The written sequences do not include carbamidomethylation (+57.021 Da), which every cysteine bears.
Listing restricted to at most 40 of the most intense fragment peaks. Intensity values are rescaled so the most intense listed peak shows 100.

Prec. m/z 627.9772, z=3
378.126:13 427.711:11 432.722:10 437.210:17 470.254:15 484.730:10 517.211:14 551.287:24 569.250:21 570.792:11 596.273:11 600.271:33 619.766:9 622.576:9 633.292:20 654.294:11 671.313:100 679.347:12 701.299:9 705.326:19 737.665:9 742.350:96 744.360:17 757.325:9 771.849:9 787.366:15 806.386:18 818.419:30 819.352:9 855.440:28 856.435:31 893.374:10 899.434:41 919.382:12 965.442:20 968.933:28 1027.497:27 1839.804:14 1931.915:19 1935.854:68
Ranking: {"ADHKVQGYQIAAYFDR": "99%"}
PTMs: none
Theoretical neutral mass: 1880.9169 Da
Error: -3.8 ppm
Share of listed intensity explained: 45%
Precursor neutral mass: 1880.910 Da
Order not shown by the fragments: A1-V5, G7-Y8, F14-R16
Assignments: y3+ (437.210), b5+ (551.287), b10++ (570.792), y4+ (600.271), y5-NH3+ (654.294), y5+ (671.313), b6+ (679.347), y6+ (742.350), y7+ (855.440), b8+ (899.434), b9+ (1027.497)

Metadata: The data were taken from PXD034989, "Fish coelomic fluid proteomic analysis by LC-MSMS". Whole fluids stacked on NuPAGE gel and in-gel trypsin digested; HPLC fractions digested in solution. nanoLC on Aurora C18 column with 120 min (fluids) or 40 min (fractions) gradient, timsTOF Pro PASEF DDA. Protease used: trypsin. What were the spectra measured on? timsTOF Pro.